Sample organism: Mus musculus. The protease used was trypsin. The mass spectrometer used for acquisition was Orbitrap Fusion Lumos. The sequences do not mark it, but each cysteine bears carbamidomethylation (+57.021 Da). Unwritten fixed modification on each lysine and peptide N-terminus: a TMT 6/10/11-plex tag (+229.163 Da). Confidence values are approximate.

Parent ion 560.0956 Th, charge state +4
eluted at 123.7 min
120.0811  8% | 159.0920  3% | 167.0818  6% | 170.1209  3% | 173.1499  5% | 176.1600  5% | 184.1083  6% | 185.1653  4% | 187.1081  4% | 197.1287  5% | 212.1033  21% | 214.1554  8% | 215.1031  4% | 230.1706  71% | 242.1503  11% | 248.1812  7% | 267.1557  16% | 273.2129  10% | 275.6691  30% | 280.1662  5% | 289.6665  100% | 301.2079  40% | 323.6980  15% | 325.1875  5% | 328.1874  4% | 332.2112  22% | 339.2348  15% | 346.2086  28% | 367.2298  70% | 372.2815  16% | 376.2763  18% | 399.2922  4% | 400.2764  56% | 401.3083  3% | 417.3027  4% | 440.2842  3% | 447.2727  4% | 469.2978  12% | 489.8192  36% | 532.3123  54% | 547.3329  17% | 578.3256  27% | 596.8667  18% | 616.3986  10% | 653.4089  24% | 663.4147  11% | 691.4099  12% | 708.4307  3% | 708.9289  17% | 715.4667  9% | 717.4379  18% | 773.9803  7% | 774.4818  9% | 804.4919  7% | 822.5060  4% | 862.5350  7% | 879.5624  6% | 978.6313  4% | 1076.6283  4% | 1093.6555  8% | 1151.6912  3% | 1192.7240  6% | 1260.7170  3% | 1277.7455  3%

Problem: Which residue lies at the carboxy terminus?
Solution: Lysine, i.e. K.

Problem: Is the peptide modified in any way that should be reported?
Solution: No, none to report.

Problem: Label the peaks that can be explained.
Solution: 120.0811 is imm F, 184.1083 is internal-PN-CO, 187.1081 is internal-VD-CO, 212.1033 is internal-PN, 214.1554 is internal-LQ-CO, 215.1031 is internal-VD, 230.1706 is whole tag, 242.1503 is internal-LQ, 289.6665 is b3^2, 325.1875 is internal-PNI, 328.1874 is internal-LVD, 339.2348 is a1, 346.2086 is b4^2, 367.2298 is b1, 376.2763 is y1, 440.2842 is y5^2, 489.8192 is y6^2, 547.3329 is y7^2, 578.3256 is b3, 596.8667 is y8^2, 616.3986 is y3-NH3, 653.4089 is y9^2, 663.4147 is a4, 691.4099 is b4, 708.4307 is y10-H2O^2, 708.9289 is y10-NH3^2, 715.4667 is y4-NH3, 717.4379 is y10^2, 773.9803 is y11^2, 774.4818 is y11^2 isotope, 804.4919 is b5, 862.5350 is y5-NH3, 879.5624 is y5, 978.6313 is y6, 1076.6283 is y7-NH3, 1093.6555 is y7, 1192.7240 is y8

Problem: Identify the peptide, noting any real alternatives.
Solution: HPNILQLVDVFVTRK
Confidence: 99%

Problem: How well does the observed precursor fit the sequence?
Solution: A theoretical m/z of 560.0938 puts the error at +3.2 ppm.

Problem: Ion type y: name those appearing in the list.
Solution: y1, y5, y6, y7, y8, y9, y10 and y11.

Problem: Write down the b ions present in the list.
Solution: b1, b3, b4 and b5.